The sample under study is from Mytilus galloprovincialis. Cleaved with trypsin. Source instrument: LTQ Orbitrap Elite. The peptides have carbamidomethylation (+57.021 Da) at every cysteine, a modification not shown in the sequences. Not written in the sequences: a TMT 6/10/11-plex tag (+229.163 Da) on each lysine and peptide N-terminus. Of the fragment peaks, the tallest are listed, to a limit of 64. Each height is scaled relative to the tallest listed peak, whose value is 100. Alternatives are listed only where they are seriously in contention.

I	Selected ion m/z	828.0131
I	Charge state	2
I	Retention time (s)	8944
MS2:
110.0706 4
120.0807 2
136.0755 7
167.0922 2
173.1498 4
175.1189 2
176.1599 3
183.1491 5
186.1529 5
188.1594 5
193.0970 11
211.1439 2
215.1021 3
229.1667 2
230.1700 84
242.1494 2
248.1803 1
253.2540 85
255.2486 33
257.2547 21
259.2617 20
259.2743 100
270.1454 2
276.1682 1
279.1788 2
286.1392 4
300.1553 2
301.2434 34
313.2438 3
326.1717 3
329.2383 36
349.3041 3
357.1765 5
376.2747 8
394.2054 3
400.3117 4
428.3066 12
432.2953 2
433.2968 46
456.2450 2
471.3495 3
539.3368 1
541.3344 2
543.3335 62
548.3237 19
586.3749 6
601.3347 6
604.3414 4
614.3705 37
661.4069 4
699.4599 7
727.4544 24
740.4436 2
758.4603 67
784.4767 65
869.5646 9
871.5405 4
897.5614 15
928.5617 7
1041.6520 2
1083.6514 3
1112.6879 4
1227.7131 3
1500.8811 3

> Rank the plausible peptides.
VVDALGIPIDGK
Confidence: 0.99
Alternative assignments: n/a

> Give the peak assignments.
376.2747 [y1+] | 433.2968 [y2+] | 548.3237 [y3+] | 661.4069 [y4+] | 758.4603 [y5+] | 871.5405 [y6+] | 928.5617 [y7+] | 1041.6520 [y8+] | 1112.6879 [y9+] | 1227.7131 [y10+] | 329.2383 [b1+] | 428.3066 [b2+] | 543.3335 [b3+] | 614.3705 [b4+] | 727.4544 [b5+] | 784.4767 [b6+] | 897.5614 [b7+] | 740.4436 [y5-H2O+] | 301.2434 [a1+] | 400.3117 [a2+] | 586.3749 [a4+] | 699.4599 [a5+] | 869.5646 [a7+] | 183.1491 [int(IP-CO)] | 211.1439 [int(IP)] | 215.1021 [int(VD)] | 242.1494 [int(ALG)] | 286.1392 [int(VDA)] | 300.1553 [int(DAL)] | 326.1717 [int(PID)] | 357.1765 [int(DALG)] | 230.1700 [whole tag]

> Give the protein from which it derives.
ATP synthase subunit alpha (MGAL_10B056553, A0A8B6CRC1), residues 148 to 159.

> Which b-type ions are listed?
b1, b2, b3, b4, b5, b6 and b7.

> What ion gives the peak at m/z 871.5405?
Assignment for m/z 871.5405: y6+, i.e. the last 6 residues (IPIDGK), charge 1+.